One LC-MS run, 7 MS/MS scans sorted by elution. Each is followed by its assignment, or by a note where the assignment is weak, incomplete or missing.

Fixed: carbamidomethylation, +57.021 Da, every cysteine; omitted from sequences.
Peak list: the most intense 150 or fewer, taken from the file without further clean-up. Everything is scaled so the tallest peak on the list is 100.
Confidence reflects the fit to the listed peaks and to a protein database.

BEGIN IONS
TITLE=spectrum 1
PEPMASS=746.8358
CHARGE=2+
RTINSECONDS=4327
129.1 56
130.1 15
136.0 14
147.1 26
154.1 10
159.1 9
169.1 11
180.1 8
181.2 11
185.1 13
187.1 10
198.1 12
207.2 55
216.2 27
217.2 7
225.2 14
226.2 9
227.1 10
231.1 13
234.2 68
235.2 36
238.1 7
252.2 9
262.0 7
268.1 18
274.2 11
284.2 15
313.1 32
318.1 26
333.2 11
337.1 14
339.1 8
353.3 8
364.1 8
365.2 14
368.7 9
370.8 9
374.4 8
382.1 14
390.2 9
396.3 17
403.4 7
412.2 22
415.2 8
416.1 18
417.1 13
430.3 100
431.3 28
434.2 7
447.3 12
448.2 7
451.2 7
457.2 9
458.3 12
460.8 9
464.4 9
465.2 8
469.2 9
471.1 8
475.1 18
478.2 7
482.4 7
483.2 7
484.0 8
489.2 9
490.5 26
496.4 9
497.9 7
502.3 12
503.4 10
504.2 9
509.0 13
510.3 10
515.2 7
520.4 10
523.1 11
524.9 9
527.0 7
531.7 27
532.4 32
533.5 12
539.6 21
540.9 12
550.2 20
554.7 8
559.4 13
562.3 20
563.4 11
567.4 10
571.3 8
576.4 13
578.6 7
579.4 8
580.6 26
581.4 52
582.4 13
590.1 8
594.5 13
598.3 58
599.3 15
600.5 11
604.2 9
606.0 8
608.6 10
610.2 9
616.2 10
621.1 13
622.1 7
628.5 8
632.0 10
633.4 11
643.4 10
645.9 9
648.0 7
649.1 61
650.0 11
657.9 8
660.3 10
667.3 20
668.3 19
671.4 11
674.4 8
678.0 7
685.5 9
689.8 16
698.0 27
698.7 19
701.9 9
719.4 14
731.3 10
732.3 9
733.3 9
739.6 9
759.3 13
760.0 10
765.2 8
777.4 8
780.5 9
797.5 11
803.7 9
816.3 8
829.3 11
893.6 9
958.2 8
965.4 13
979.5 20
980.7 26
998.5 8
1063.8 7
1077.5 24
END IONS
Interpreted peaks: 147.1 is y1 +K, 234.2 is y2 +S, 333.2 is y3 +V, 430.3 is y4 +P, 598.3 is y6 +PA, 1077.5 is y10, 416.1 is b3 +SFT[Phospho], 129.1 is y1-H2O, 216.2 is y2-H2O, 412.2 is y4-H2O, 667.3 is y7-H3PO4, 979.5 is y10-H3PO4, 318.1 is b3-H3PO4, 415.2 is b4-H3PO4, 502.3 is b5-H3PO4, 965.4 is b9-H3PO4, 207.2 is a2, 698.0 is prec-H3PO4++, 431.3 is y4 M+1, 599.3 is y6 M+1
Peptide matches:
1. SFT[Phospho]PSKS[Phospho]PAPVSK | likely
2. S[Phospho]FTPSKS[Phospho]PAPVSK | long shot
3. SFT[Phospho]PS[Phospho]KSPAPVSK | long shot
Same sequence; the site is what is uncertain.

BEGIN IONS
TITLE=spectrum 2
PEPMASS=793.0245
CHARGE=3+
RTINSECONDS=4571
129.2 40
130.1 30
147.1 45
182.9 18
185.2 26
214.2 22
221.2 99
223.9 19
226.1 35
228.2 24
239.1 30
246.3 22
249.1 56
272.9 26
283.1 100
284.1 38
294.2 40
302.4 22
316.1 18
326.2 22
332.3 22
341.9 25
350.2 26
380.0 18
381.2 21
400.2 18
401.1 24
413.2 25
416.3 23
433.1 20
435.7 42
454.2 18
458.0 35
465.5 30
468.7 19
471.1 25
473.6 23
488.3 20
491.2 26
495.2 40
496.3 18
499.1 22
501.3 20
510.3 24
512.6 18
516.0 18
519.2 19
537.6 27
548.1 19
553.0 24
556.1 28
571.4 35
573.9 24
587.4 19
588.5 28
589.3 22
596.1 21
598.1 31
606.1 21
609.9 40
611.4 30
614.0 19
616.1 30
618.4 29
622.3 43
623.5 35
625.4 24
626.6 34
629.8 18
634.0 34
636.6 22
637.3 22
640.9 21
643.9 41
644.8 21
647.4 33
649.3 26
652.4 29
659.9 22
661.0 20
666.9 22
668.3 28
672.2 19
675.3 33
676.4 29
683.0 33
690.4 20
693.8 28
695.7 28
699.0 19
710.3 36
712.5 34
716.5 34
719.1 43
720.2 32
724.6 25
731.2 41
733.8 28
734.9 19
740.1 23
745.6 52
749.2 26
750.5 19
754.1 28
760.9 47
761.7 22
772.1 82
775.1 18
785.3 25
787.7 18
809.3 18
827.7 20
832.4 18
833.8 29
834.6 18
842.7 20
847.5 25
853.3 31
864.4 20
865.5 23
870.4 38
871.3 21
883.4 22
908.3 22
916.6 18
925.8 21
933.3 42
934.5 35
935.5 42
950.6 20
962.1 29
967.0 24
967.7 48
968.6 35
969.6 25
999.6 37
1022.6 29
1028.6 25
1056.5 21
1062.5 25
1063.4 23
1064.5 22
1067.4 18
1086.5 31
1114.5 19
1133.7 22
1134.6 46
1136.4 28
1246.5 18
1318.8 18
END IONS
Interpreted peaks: 147.1 is y1 +K, 294.2 is y2 +F, 381.2 is y3 +S, 495.2 is y4 +N, 999.6 is y8, 1086.5 is y9 +S, 214.2 is b2 +RG, 883.4 is b8, 1067.4 is b10 +LA, 827.7 is b15++, 785.3 is b8-H3PO4, 640.9 is b13-H3PO4++, 842.7 is b16-H3PO4++, 129.2 is a1 or y1-H2O, 496.3 is y4 M+1
Peptide matches:
1. RGSPS[Phospho]FGNLASHSM[Oxidation]QQTNSFK | long shot
2. RGS[Phospho]PSFGNLASHSM[Oxidation]QQTNSFK | long shot
3. RGSPSFGNLAS[Phospho]HSM[Oxidation]QQTNSFK | long shot
Same sequence; the site is what is uncertain.

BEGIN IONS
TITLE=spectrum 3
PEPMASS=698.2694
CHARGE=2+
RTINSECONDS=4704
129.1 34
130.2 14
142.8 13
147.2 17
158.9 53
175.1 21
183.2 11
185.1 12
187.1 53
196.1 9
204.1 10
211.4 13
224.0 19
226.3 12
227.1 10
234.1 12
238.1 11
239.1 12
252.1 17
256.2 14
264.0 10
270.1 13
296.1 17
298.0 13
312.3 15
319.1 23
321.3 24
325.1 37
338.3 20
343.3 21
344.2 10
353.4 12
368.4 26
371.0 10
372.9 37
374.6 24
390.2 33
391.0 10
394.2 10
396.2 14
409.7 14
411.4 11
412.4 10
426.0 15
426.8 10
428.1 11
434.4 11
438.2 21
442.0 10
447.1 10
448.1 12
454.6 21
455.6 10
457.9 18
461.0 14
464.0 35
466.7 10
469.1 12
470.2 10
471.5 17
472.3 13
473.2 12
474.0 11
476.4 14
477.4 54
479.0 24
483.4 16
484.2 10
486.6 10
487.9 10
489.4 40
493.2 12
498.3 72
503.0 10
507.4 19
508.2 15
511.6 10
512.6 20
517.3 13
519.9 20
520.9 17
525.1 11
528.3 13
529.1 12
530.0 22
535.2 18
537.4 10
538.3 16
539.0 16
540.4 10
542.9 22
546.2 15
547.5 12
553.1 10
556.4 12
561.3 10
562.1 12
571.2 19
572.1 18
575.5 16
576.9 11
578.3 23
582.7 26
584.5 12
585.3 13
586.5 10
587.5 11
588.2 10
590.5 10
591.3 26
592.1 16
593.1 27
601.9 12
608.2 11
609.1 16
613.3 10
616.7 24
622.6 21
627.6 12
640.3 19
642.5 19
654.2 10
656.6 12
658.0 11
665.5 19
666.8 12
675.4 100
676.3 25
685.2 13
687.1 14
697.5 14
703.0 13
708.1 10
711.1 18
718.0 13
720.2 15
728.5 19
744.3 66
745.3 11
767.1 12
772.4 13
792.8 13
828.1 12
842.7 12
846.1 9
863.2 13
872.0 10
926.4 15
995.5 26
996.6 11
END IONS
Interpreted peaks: 175.1 is y1 +R, 319.1 is y3 +GS, 390.2 is y4 +A, 477.4 is y5 +S, 578.3 is y6 +T, 675.4 is y7 +P, 187.1 is b2 +DA, 744.3 is y8-H3PO4, 372.9 is y8-H3PO4++, 391.0 is y4 M+1, 676.3 is y7 M+1, 745.3 is y8-H3PO4 M+1
Peptide matches:
1. DASS[Phospho]LS[Phospho]PTSAGSR | toss-up
2. DAS[Phospho]SLS[Phospho]PTSAGSR | toss-up
Same sequence; the site is what is uncertain.

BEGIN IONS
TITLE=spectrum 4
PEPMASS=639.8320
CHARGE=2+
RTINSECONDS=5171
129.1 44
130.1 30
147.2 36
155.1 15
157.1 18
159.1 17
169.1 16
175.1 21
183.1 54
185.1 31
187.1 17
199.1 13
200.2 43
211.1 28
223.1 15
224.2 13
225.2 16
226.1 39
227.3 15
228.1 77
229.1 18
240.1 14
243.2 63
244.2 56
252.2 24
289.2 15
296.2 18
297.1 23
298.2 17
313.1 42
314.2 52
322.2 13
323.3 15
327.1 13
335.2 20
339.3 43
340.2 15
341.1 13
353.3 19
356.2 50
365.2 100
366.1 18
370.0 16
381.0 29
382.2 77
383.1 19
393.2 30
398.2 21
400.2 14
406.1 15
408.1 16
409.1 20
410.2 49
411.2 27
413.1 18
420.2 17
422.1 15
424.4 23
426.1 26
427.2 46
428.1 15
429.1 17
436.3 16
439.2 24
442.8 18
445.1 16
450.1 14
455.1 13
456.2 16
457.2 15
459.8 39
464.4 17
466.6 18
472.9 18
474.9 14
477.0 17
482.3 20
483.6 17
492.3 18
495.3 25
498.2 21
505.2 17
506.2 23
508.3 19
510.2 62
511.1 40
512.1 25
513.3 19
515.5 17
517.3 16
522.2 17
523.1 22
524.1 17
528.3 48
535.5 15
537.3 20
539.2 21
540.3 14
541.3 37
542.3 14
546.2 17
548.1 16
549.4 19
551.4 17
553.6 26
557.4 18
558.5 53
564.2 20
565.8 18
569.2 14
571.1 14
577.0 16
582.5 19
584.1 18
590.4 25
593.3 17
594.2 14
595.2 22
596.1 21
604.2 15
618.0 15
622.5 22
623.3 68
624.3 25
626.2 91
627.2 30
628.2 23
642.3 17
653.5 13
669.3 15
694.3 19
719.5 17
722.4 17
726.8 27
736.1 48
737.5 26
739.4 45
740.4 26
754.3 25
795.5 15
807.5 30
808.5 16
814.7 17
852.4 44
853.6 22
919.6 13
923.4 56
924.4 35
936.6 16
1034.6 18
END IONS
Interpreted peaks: 147.2 is y1 +K, 244.2 is y2 +P, 411.2 is y3 +S[Phospho], 498.2 is y4 +S, 569.2 is y5 +A, 626.2 is y6 +G, 739.4 is y7 +L, 852.4 is y8 +L, 923.4 is y9 +A, 228.1 is b2 +IN, 356.2 is b3 +Q, 427.2 is b4 +A, 540.3 is b5 +L, 653.5 is b6 +L, 129.1 is y1-H2O, 226.1 is y2-H2O, 313.1 is y3-H3PO4, 400.2 is y4-H3PO4, 528.3 is y6-H3PO4, 211.1 is b2-NH3, 410.2 is b4-NH3, 1034.6 is b11-H3PO4, 200.2 is a2, 428.1 is b4 M+1, 627.2 is y6 M+1, 740.4 is y7 M+1, 853.6 is y8 M+1, 924.4 is y9 M+1
Peptide matches:
1. INQALLGASS[Phospho]PK | very likely

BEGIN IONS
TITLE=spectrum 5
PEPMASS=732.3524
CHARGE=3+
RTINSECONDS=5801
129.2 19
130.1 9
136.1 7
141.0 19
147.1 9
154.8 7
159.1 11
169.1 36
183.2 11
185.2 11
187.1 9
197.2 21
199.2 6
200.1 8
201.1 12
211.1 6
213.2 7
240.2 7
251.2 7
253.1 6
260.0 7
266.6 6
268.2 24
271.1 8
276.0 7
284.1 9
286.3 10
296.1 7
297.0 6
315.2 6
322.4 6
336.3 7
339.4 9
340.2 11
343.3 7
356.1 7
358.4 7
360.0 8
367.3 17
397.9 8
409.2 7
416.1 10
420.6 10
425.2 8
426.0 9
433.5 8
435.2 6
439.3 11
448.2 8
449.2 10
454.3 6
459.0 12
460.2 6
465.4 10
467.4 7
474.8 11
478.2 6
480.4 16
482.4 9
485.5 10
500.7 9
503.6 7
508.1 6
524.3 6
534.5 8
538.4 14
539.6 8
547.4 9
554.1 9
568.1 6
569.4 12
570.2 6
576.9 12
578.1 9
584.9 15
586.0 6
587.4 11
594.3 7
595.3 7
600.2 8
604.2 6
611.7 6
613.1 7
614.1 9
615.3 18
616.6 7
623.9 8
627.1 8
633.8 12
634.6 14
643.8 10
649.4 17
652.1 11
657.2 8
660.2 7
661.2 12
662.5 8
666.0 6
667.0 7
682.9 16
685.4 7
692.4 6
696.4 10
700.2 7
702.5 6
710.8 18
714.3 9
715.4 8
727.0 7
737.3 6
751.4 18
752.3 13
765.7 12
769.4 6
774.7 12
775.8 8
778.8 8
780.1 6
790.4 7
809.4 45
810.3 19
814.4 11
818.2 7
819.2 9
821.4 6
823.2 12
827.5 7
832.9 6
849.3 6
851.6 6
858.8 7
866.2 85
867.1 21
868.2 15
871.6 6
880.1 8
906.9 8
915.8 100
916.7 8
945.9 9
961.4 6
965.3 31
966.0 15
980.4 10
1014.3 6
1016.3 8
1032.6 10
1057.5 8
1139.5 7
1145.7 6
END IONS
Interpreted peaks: 169.1 is b2 +AP, 268.2 is b3 +V, 367.3 is b4 +V, 480.4 is b5 +I, 809.4 is y14-H3PO4++, 866.2 is y15-H3PO4++, 915.8 is y16-H3PO4++, 965.3 is y17-H3PO4++, 240.2 is a3
Peptide matches:
1. APVVIS[Phospho]ESEEDEDRVAITR | likely
2. APVVISES[Phospho]EEDEDRVAITR | long shot
3. APVVISESEEDEDRVAIT[Phospho]R | long shot
Same sequence; the site is what is uncertain.

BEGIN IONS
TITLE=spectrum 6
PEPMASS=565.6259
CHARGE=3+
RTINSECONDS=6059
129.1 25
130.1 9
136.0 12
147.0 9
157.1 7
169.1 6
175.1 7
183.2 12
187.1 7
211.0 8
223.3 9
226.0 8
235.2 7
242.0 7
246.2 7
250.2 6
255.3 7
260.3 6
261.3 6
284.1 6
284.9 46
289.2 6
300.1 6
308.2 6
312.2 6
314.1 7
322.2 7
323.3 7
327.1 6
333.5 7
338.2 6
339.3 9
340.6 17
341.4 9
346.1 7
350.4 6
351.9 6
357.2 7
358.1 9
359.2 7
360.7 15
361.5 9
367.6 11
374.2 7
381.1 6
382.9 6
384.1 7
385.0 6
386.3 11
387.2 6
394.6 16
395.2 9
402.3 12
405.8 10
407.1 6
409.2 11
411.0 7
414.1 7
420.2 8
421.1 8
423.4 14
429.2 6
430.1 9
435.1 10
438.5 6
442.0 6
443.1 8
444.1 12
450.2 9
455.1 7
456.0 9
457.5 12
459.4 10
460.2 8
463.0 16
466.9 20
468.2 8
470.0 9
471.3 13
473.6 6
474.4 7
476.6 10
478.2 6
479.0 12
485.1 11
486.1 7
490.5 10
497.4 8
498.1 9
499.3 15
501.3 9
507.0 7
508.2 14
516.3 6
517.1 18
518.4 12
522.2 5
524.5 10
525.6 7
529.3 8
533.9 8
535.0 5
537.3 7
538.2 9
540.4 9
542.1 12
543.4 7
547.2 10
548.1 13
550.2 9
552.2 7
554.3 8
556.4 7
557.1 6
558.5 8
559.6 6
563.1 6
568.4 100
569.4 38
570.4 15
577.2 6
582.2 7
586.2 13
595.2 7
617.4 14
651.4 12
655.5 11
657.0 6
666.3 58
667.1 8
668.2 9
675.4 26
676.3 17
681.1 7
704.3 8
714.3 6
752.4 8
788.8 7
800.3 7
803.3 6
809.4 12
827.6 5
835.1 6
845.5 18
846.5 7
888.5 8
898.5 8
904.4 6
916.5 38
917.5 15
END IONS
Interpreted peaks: 175.1 is y1 +R, 666.3 is y5, 675.4 is b7, 845.5 is b9 +LG, 423.4 is b9++, 916.5 is b10 +A, 358.1 is y3-H3PO4, 471.3 is y4-H3PO4, 568.4 is y5-H3PO4, 284.9 is y5-H3PO4++, 809.4 is y8-H3PO4, 898.5 is b10-H2O, 846.5 is b9 M+1, 917.5 is b10 M+1
Peptide matches:
1. KSDSGTVLGAIPLNS[Phospho]R | near certain

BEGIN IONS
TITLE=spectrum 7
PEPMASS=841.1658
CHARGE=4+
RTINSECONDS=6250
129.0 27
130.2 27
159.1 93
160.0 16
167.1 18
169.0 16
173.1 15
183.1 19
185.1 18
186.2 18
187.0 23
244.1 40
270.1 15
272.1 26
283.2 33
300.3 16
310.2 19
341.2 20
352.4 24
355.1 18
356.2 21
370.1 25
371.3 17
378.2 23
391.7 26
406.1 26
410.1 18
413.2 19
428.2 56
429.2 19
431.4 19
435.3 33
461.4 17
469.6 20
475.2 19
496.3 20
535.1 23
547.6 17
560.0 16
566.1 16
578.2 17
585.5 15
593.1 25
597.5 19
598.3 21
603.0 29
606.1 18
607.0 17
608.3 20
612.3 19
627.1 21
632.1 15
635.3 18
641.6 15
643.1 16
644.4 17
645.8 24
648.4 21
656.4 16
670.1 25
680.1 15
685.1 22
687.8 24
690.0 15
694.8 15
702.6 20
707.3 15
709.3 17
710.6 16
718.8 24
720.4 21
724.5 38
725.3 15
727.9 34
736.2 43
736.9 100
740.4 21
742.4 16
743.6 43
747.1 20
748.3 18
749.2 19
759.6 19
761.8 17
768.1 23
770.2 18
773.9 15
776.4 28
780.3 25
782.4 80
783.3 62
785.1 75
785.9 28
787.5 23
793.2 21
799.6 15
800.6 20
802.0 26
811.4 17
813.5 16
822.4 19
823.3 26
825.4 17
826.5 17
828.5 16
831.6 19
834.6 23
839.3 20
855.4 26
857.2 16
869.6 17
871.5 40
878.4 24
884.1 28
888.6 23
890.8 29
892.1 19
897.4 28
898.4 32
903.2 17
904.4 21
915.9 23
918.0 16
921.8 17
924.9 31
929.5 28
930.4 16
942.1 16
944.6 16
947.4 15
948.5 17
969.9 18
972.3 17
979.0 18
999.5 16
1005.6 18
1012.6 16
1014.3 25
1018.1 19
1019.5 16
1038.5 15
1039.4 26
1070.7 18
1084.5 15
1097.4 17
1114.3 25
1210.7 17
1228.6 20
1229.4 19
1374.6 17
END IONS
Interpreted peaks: 244.1 is y2 +PK, 428.2 is y4 +PS, 782.4 is y7 +PQE, 929.5 is y8 +F, 1374.6 is y12, 785.1 is y14++ +PP, 834.6 is y15++ +V, 942.1 is y17++ +QS, 310.2 is b2 +KT[Phospho], 855.4 is b8, 1084.5 is b10 +ND, 356.2 is b4-H3PO4, 644.4 is b7-H3PO4, 871.5 is b9-H3PO4, 897.4 is b17++ or b18-H3PO4++, 429.2 is y4 M+1, 930.4 is y8 M+1
Peptide matches:
1. KT[Phospho]SGSSNINDKIPGQSVPPPNSFFPQEPSPK | long shot
2. KTSGS[Phospho]SNINDKIPGQSVPPPNSFFPQEPSPK | long shot
3. KTS[Phospho]GSSNINDKIPGQSVPPPNSFFPQEPSPK | long shot
4. KTSGSS[Phospho]NINDKIPGQSVPPPNSFFPQEPSPK | long shot
Same sequence; the site is what is uncertain.

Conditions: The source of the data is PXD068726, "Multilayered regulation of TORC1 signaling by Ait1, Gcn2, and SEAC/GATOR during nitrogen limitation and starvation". Taxonomy: Saccharomyces cerevisiae. The peptides come from proteins digested with trypsin. The mass spectrometer used for acquisition was Orbitrap Fusion Lumos. Fragment m/z values are accurate only to about 0.5.